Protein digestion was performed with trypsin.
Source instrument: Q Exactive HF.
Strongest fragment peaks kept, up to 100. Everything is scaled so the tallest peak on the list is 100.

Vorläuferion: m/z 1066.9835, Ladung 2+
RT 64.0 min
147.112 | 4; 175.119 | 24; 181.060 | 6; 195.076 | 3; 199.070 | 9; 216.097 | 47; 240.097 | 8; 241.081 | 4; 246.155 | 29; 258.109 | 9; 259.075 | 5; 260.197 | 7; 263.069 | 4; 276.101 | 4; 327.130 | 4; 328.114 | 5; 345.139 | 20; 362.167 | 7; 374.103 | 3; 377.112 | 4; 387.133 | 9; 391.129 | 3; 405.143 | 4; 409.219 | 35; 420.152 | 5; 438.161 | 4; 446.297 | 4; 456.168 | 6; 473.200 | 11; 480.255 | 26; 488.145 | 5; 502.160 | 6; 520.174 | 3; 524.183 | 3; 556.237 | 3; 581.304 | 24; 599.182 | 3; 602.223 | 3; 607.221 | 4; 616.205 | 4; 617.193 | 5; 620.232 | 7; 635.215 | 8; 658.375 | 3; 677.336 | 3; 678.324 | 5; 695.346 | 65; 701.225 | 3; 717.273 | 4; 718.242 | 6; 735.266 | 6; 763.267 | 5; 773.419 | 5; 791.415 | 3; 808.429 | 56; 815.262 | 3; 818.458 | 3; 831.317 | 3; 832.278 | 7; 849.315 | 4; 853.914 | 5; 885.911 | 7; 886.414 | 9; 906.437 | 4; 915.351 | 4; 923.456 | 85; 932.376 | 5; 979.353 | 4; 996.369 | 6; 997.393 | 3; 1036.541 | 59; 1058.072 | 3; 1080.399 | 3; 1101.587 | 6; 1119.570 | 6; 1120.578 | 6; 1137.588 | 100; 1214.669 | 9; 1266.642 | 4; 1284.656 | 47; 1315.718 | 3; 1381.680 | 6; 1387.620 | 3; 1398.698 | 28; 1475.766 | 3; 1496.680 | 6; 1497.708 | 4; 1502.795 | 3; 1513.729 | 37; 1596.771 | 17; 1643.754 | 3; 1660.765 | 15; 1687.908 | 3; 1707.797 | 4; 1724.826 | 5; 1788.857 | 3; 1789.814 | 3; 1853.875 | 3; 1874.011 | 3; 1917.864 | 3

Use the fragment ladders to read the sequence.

At charge 2+, a precursor m/z of 1066.9835 gives a neutral mass of 2131.952 Da.

y series read C-terminus first; origin at water plus a proton (19.018):
y1 175.119: +156.101 = R
y2 246.155: +71.036 = A
y3 409.219: +163.064 = Y
y4 480.255: +71.036 = A
y5 581.304: +101.049 = T
y6 695.346: +114.042 = N
y7 808.429: +113.083 = L/I
y8 923.456: +115.027 = D
y9 1036.541: +113.085 = L/I
y10 1137.588: +101.047 = T
y11 1284.656: +147.068 = F
y12 1398.698: +114.042 = N
y13 1513.729: +115.031 = D
y14 1660.765: +147.036 = M(+15.99)
y16 1917.864: +257.099 = a gap, perhaps A + W, or E + Q
From the final y ion to the full peptide (MH+): 215.10 = a gap, perhaps N + T, or Q + S

b fragments, read from the N-terminus, starting with one proton (1.007):
b2 216.097: +215.090 = a gap, perhaps N + T, or Q + S
b3 345.139: +129.042 = E
b4 473.200: +128.061 = Q
b5 620.232: +147.032 = M(+15.99)
b6 735.266: +115.034 = D
b8 996.369: +261.103 = a gap, perhaps F + N

Sequence with mass gaps: [gap 215.090]EQM[Oxidation]DNFTLDLNTAYAR. Each L may be isoleucine.

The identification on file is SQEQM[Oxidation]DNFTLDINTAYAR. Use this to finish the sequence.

- SQ: calculated 215.091, observed 215.090
Its calculated mass is 2131.948 Da, and the precursor gives 2131.952.

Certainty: near certain, 99%
Peaks accounted for:
1137.588  y10
923.456  y8
695.346  y6
1036.541  y9
808.429  y7
216.097  b2
1284.656  y11
1513.729  y13
409.219  y3
246.155  y2
1398.698  y12
480.255  y4
175.119  y1
581.304  y5
345.139  b3
1596.771  y14-CH4SO
1660.765  y14
473.200  b4
258.109  int. QE
387.133  int. EQM[Oxidation]-H2O
886.414  y15-H2O 2+ M+1
199.070  b2-NH3
240.097  int. QE-H2O
885.911  y15-H2O 2+
832.278  b7-NH3
620.232  b5
1120.578  y10-H2O M+1
456.168  b4-NH3
1119.570  y10-H2O
1381.680  y12-NH3
735.266  b6
996.369  b8
328.114  b3-NH3
678.324  y6-NH3
932.376  b8-CH4SO
1724.826  y15-CH4SO
263.069  int. M[Oxidation]D
276.101  int. QM[Oxidation]
377.112  int. M[Oxidation]DN
906.437  y8-NH3
327.130  b3-H2O
1266.642  y11-H2O
979.353  b8-NH3
405.143  int. EQM[Oxidation]
391.129  int. QM[Oxidation]D
556.237  b5-CH4SO
677.336  y6-H2O
1080.399  b9-NH3
1917.864  y16
524.183  int. M[Oxidation]DNF
520.174  int. EQM[Oxidation]D
602.223  b5-H2O
Likely also present: STTLRVDQSILTGESVSVIK/2 at m/z 1067.09, with y1 147.112, y2 260.197, y4 446.297, b7 773.419, y8 818.458, b10 1101.587, b11 1214.669, b12 1315.718